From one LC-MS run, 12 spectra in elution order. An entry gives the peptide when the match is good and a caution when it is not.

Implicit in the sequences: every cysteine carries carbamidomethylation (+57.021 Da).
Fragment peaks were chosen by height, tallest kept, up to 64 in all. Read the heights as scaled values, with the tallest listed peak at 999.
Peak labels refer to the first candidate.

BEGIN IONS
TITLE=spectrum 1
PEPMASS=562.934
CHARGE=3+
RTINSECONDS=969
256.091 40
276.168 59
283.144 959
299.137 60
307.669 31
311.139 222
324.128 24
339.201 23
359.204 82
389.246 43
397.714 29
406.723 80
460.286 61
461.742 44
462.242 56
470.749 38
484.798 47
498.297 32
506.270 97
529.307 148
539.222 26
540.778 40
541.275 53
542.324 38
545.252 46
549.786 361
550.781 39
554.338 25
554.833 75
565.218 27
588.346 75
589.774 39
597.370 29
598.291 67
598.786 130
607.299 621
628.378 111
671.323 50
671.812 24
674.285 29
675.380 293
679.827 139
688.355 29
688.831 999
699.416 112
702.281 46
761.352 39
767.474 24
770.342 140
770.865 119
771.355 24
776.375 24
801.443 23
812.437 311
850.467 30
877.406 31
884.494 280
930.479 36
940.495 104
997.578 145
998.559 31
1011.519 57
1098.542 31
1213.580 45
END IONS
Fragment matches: -
Interpretation: unknown
Part of the spectrum fits: KLNAAVGIPSR (2+, m/z 563.34): 359.204 (y3), 529.307 (y5), 597.370 (b6), 628.378 (y6), 699.416 (y7), 767.474 (b8), 884.494 (y9), 997.578 (y10)

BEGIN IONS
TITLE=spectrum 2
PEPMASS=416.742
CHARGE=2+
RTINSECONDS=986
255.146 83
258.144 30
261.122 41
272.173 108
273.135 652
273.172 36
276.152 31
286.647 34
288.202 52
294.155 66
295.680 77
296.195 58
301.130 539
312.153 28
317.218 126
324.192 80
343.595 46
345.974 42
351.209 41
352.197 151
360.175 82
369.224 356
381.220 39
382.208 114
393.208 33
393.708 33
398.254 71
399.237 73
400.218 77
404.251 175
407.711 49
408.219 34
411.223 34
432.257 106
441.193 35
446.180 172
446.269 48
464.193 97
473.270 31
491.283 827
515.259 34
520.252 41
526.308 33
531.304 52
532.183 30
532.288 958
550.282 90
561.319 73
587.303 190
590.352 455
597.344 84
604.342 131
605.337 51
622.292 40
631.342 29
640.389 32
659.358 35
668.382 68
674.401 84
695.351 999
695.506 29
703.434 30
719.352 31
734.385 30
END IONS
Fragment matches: 317.218 (y3), 404.251 (y4), 491.283 (y5), 590.352 (y6), 295.680 (y6++), 703.434 (y7), 473.270 (y5-H2O), 324.192 (b3-H2O), 411.223 (b4-H2O), 258.144 (SLG internal)
Interpretation: ELVSSLGK
Est. probability: 90%
Bonds covered: 5 of 7; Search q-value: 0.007

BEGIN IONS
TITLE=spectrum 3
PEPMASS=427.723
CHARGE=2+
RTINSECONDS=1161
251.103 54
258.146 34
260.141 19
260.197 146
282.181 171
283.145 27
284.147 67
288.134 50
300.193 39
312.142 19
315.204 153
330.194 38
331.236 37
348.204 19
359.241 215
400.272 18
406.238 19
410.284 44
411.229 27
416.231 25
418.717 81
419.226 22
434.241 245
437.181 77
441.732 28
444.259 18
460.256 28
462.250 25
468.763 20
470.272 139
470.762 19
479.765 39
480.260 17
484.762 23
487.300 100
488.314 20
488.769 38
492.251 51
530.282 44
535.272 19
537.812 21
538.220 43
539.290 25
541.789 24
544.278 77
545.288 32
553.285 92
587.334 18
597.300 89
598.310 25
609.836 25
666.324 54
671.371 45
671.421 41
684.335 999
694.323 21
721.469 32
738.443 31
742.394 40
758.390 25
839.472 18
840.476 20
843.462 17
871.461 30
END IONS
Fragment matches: 434.241 (y3), 597.300 (y4), 684.335 (y5), 258.146 (b3), 416.231 (y3-H2O), 666.324 (y5-H2O), 418.717 (prec-H2O++), 437.181 (SYW internal)
Interpretation: GISYWTK
Est. probability: 30%

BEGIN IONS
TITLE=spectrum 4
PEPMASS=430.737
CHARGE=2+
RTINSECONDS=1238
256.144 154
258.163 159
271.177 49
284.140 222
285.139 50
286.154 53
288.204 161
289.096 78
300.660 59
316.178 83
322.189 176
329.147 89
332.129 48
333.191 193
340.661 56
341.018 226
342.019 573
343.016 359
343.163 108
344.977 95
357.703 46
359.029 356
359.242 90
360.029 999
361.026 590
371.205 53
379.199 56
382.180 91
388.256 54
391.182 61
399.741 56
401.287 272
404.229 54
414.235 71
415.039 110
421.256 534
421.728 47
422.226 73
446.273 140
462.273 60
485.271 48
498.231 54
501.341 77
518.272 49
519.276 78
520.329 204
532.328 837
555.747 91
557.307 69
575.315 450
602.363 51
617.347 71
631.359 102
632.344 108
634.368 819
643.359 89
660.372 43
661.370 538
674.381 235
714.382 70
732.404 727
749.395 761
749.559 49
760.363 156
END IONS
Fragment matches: 288.204 (y2), 401.287 (y3), 532.328 (y4), 661.370 (y5), 732.404 (y6), 329.147 (b4), 271.177 (y2-NH3), 643.359 (y5-H2O), 357.703 (y6-H2O++), 421.728 (prec-H2O++), 422.226 (prec-NH3++), 332.129 (AEM internal)
Interpretation: GAAEMILR
Est. probability: 90%
Bonds covered: 5 of 7; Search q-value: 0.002

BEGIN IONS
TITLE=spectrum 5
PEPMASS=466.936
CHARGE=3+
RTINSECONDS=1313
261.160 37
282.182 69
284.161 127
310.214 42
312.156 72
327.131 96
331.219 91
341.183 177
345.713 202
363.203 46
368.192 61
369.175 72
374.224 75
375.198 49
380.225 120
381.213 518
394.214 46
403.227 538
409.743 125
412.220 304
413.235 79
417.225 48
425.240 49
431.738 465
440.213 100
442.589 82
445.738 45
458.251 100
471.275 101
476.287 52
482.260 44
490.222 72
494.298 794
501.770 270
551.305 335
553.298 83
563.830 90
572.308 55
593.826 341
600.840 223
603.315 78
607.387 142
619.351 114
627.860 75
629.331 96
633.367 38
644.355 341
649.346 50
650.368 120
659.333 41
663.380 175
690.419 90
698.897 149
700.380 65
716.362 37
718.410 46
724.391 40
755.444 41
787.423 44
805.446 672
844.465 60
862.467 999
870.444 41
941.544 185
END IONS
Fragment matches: -
Interpretation: no peptide assigned

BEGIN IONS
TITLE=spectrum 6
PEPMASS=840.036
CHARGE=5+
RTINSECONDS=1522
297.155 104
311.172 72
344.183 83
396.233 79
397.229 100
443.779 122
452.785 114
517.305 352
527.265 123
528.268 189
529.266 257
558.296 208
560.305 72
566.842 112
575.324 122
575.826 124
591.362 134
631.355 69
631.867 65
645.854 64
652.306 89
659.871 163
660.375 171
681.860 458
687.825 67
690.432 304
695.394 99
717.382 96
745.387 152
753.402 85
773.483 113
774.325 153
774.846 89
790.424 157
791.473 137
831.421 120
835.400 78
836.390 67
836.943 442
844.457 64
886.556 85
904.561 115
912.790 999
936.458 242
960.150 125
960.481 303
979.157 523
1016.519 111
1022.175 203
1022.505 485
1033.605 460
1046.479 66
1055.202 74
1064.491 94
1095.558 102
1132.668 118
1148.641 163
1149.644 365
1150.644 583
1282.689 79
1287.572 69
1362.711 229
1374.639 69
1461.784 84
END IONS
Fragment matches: -
Interpretation: no peptide assigned

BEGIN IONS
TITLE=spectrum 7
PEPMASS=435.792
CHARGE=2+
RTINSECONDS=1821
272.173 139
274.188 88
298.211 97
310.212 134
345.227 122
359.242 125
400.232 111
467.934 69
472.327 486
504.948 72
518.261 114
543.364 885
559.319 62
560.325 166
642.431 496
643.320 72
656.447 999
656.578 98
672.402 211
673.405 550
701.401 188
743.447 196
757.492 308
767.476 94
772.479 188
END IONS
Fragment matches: 359.242 (y3), 472.327 (y4), 543.364 (y5), 656.447 (y6), 757.492 (y7), 310.212 (b3-H2O), 298.211 (LAL internal)
Interpretation: LTLALLAR
Est. probability: 98%
Bonds covered: 5 of 7; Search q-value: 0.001

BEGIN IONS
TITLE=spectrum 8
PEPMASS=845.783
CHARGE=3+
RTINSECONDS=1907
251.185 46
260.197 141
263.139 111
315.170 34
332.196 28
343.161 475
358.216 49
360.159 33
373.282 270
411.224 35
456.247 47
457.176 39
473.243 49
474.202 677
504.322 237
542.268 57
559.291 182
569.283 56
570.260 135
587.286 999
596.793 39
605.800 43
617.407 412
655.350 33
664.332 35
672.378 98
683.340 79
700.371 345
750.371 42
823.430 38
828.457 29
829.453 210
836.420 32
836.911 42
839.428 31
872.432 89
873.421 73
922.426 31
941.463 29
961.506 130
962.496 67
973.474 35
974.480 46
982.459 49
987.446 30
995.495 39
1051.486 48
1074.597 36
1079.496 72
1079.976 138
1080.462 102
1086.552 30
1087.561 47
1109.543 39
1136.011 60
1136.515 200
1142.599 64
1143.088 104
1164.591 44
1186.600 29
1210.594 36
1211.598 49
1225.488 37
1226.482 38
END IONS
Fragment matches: -
Interpretation: no confident match

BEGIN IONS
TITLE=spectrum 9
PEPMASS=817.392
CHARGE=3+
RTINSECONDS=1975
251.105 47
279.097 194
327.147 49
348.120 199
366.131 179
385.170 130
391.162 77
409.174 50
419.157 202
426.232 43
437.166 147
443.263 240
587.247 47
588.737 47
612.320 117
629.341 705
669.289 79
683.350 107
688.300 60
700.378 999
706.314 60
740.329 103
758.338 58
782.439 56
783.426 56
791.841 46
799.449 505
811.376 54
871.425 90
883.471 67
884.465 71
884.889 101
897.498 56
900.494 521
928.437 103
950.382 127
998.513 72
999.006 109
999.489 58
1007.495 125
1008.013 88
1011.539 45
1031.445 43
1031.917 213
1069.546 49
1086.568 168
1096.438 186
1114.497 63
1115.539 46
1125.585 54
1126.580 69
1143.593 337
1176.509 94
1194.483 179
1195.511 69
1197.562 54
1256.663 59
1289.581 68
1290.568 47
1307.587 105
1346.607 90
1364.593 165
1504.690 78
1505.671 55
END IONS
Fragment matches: -
Interpretation: unassigned

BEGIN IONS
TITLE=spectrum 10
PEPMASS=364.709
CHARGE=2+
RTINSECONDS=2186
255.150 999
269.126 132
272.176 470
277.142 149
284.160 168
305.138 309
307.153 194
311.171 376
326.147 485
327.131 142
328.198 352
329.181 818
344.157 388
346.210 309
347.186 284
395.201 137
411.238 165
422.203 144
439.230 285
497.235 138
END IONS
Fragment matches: -
Interpretation: no peptide assigned

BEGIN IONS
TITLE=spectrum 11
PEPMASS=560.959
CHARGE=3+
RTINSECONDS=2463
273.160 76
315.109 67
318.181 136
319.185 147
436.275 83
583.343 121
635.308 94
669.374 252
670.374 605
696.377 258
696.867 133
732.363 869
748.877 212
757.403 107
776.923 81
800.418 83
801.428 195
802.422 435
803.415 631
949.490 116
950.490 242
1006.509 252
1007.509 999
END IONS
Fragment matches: -
Interpretation: not identified

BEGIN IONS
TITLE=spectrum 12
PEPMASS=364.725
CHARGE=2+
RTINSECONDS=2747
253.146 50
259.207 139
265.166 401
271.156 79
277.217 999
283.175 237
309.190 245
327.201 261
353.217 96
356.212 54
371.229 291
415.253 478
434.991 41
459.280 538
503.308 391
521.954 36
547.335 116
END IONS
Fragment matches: -
Interpretation: no confident match

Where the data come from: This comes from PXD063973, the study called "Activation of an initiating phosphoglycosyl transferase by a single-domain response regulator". Sampled organism(s): Myxococcus xanthus DK 1622. Sample details: strain: DK1622 background; material: cells. Proteins were proteolysed with trypsin. Instrument and fragmentation method: Orbitrap Exploris 480, HCD.